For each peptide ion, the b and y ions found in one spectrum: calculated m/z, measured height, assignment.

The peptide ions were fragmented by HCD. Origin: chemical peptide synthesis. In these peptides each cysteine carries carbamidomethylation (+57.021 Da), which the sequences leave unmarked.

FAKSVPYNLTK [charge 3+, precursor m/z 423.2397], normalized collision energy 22
147.113   4 "y1+" / 219.113   4 "b2+" / 238.147   2 "y4++" / 248.160   8 "y2+" / 267.158   3 "b5++" / 315.684   20 "b6++"
347.208   2 "b3+" / 361.245   10 "y3+" / 368.205   100 "y6++" / 434.240   4 "b4+" / 454.237   3 "b8++" / 475.287   36 "y4+"
510.779   1 "b9++" / 525.303   9 "y9++" / 533.308   31 "b5+" / 560.822   14 "y10++" / 630.361   4 "b6+" / 638.351   34 "y5+"
735.404   41 "y6+" / 793.424   3 "b7+" / 907.467   1 "b8+" / 921.504   2 "y8+"

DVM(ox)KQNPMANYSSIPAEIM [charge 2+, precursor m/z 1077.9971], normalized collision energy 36
150.058   19 "y1+" / 215.103   5 "b2+" / 263.142   13 "y2+" / 362.138   12 "b3+" / 392.185   5 "y3+" / 463.222   3 "y4+"
490.233   5 "b4+" / 516.236   3 "b9++" / 560.275   100 "y5+" / 573.258   8 "b10++" / 618.292   12 "b5+" / 654.789   14 "b11++"
673.359   5 "y6+" / 732.334   28 "b6+" / 960.428   9 "b8+" / 1031.465   9 "b9+" / 1145.508   4 "b10+"

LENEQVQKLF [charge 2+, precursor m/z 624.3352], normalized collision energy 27
166.086   49 "y1+" / 243.134   93 "b2+" / 279.170   48 "y2+" / 357.177   31 "b3+" / 407.265   68 "y3+" / 446.250   2 "y7++"
485.254   37 "b8++" / 486.219   28 "b4+" / 535.324   42 "y4+" / 541.796   22 "b9++" / 567.793   4 "y9++" / 614.278   43 "b5+"
634.392   35 "y5+" / 713.346   59 "b6+" / 762.451   34 "y6+" / 841.405   75 "b7+" / 891.493   22 "y7+" / 969.500   62 "b8+"
1005.536   100 "y8+" / 1082.584   31 "b9+" / 1134.579   19 "y9+"

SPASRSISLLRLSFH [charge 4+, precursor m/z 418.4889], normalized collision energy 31
156.077   52 "y1+" / 185.092   5 "b2+" / 303.145   1 "y2+" / 427.926   3 "b12+++" / 443.598   2 "y11+++" / 472.609   19 "y12+++"
486.785   5 "y8++" / 496.288   100 "y13+++" / 503.261   2 "y4+" / 528.639   37 "y14+++" / 586.843   2 "y10++" / 641.385   7 "b12++"
708.410   1 "y12++" / 772.446   2 "y6+"

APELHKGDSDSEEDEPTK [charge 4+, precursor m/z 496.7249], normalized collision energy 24
147.113   21 "y1+" / 169.097   9 "b2+" / 173.110   7 "y3++" / 248.160   9 "y2+" / 298.140   6 "b3+" / 345.213   91 "y3+"
350.833   12 "b10+++" / 379.844   13 "b11+++" / 422.858   13 "b12+++" / 424.717   13 "b8++" / 467.704   7 "y8++" / 474.256   25 "y4+"
525.746   53 "b10++" / 569.262   99 "b11++" / 589.283   100 "y5+" / 633.784   99 "b12++" / 698.305   28 "b13++" / 718.325   98 "y6+"
755.818   41 "b14++" / 847.368   9 "y7+"

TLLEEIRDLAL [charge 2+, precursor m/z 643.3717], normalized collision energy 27
132.102   12 "y1+" / 203.139   26 "y2+" / 215.139   81 "b2+" / 328.223   14 "b3+" / 457.266   8 "b4+" / 485.764   14 "b8++"
536.306   14 "y9++" / 542.306   11 "b9++" / 577.824   7 "b10++" / 586.308   5 "b5+" / 587.351   15 "y5+" / 699.392   3 "b6+"
700.435   16 "y6+" / 829.478   35 "y7+" / 855.493   6 "b7+" / 958.520   63 "y8+" / 970.520   20 "b8+" / 1071.604   100 "y9+"
1083.604   29 "b9+" / 1154.642   19 "b10+"